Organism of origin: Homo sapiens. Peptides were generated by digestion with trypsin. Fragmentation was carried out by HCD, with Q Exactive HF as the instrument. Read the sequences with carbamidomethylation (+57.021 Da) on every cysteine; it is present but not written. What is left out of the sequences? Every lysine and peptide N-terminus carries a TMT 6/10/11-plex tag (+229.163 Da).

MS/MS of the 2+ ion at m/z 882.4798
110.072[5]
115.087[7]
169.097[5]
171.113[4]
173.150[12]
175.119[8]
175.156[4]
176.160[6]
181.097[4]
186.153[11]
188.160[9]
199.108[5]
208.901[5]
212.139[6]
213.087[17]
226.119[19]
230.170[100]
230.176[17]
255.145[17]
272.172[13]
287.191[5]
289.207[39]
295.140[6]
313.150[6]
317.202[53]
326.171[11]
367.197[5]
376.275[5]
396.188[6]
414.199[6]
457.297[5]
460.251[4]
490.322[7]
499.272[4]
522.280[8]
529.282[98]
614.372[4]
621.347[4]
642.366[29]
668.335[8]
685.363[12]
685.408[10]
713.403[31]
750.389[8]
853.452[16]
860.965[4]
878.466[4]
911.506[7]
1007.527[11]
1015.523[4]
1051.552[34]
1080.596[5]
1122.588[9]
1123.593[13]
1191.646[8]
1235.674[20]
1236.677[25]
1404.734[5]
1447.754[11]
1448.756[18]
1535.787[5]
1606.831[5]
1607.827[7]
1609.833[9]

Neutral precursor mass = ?
In daltons, 1762.945, from (m/z − 1.00728) × 2.

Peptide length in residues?
It contains 15 residues.

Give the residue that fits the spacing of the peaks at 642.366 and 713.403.
The match is alanine (A): gap 71.037, residue mass 71.037.

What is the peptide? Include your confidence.
SPDLAPTPAPQSTPR
Reliability: 99%
Not ruled out: none

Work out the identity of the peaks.
m/z 169.097: int AP
m/z 171.113: int PT-28
m/z 175.119: y1
m/z 181.097: int PT-18
m/z 199.108: int PT
m/z 213.087: int PD
m/z 226.119: int PQ
m/z 230.170: cleaved tag
m/z 255.145: y2-17
m/z 272.172: y2
m/z 289.207: a1
m/z 295.140: int PQS-18
m/z 313.150: int PQS
m/z 317.202: b1
m/z 326.171: int PDL
m/z 367.197: int APTP
m/z 414.199: int PQST
m/z 460.251: y4
m/z 529.282: b3
m/z 614.372: a4
m/z 642.366: b4
m/z 668.335: y6-17
m/z 685.363: y6
m/z 685.408: a5
m/z 713.403: b5
m/z 853.452: y8
m/z 911.506: b7
m/z 1051.552: y10
m/z 1122.588: y11
m/z 1123.593: y11+i
m/z 1235.674: y12
m/z 1236.677: y12+i
m/z 1447.754: y14
m/z 1448.756: y14+i

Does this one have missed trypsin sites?
The peptide contains none.

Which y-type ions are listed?
y1, y2, y4, y6, y8, y10, y11, y12 and y14.

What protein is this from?
Eukaryotic translation initiation factor 2A (EIF2A, Q9BY44), residues 506 to 520.

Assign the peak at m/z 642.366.
The ion b4 accounts for m/z 642.366: the first 4 residues (SPDL), charge 1+.